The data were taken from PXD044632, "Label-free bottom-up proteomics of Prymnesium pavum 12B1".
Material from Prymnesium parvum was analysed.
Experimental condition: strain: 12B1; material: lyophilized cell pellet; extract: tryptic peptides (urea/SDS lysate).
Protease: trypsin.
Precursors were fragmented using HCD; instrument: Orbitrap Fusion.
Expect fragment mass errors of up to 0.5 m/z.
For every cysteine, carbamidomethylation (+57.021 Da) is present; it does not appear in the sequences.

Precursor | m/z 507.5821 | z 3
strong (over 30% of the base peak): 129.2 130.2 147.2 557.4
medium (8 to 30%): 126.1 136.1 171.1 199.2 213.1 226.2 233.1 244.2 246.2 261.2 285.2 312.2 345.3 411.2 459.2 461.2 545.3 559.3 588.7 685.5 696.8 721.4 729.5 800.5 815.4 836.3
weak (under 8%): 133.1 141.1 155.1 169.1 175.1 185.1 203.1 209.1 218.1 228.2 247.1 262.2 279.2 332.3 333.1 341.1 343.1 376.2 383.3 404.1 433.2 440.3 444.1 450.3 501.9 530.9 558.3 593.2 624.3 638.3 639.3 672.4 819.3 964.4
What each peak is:
  147.2 y1 +K
  246.2 y2 +V
  345.3 y3 +V
  557.4 y5 +PD
  279.2 y5 2+
  685.5 y6 +K
  343.1 y6 2+
  800.5 y7 +D
  530.9 y9 2+ +PY
  559.3 y10 2+ +G
  696.8 y12 2+ +DC
  244.2 b2 +KD
  404.1 b3 +C
  461.2 b4 +G
  721.4 b6 +PY
  836.3 b7 +D
  964.4 b8 +K
  588.7 b10 2+ +PD
  638.3 b11 2+ +V
  129.2 y1-H2O
  228.2 y2-H2O
  226.2 b2-H2O
  444.1 b4-NH3
  819.3 b7-NH3
  376.2 a3
  433.2 a4
  136.1 immonium Y
Peptide: KDCGPYDKPDVVK, probability 99%
Formula: C66H105N17O22S; Precursor mass error: -6.3 ppm; Bond coverage: 10 of 12; Organism: Prymnesium parvum; Order not shown by the fragments: P5-Y6, P9-D10